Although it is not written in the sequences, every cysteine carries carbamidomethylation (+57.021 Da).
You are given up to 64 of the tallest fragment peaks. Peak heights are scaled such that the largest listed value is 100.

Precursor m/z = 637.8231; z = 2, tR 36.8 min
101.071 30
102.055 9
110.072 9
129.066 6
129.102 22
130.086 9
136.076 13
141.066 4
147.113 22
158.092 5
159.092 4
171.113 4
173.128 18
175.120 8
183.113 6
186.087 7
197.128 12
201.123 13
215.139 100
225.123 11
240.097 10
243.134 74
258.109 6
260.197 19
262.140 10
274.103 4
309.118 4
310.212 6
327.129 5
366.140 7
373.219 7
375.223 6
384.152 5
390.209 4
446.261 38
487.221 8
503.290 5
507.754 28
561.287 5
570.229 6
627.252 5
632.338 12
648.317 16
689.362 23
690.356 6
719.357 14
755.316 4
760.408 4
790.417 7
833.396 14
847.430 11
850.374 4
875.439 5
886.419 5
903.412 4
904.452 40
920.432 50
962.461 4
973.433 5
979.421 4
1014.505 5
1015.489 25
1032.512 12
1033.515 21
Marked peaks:
imm Q	101.071
imm E	102.055
y1-H2O	129.102
y1-NH3	130.086
y1	147.113
internal QG-CO	158.092
imm W	159.092
internal QG	186.087
a2	215.139
b2-H2O	225.123
internal EQ-H2O	240.097
b2	243.134
internal EQ	258.109
y2	260.197
y4	446.261
y10-H2O^2+	507.754
y5	632.338
y6	689.362
y7	790.417
y8	847.430
y9	904.452
y10-H2O	1014.505
y10-NH3	1015.489
y10	1032.512
Suggested sequence: LEQGGTGWGELK 99%
Modified residues: none
Elemental formula: C56H87N15O19
Calculated monoisotopic mass: 1273.6303 Da
Intensity explained: 61%
Backbone bonds with an ion: 9 of 11
From protein: Tryptophan--tRNA ligase (trpS, Q0RCC0)
Protein positions: 271-282
Organism: Frankia alni
Neutral mass: 1273.632 Da
Order not fixed by the main ion series: L1-E2, G9-E10

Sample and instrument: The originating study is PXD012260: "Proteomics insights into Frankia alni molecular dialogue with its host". Species sampled: Frankia alni ACN14a. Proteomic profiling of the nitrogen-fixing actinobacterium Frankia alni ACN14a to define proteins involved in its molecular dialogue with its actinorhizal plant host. Sample details: strain: ACN14a. Cleavage enzyme: trypsin. Spectra were acquired on Q Exactive.